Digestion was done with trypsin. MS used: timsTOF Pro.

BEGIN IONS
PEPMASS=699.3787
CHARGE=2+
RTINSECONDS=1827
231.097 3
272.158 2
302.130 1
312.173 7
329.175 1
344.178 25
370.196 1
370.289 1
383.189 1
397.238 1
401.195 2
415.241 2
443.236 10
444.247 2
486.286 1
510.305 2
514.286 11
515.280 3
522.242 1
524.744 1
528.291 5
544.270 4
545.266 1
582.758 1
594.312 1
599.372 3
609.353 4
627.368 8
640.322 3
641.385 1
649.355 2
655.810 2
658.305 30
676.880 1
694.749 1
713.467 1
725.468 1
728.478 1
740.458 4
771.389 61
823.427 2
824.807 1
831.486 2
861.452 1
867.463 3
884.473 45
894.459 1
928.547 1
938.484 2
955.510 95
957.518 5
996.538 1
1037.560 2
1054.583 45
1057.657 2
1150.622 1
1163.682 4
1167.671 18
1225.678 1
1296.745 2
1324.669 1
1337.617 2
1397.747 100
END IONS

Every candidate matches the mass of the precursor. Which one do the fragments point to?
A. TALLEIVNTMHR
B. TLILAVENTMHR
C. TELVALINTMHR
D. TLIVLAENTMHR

Answer: C (TELVALINTMHR).

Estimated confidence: 0.99
Fragment ions:
231.097,b2
312.173,y2
344.178,b3
514.286,b5
544.270,y4
599.372,a6
609.353,b6-18
627.368,b6
658.305,y5
740.458,b7
771.389,y6
884.473,y7
938.484,y8-17
955.510,y8
1037.560,y9-17
1054.583,y9
1150.622,y10-17
1167.671,y10
1397.747,parent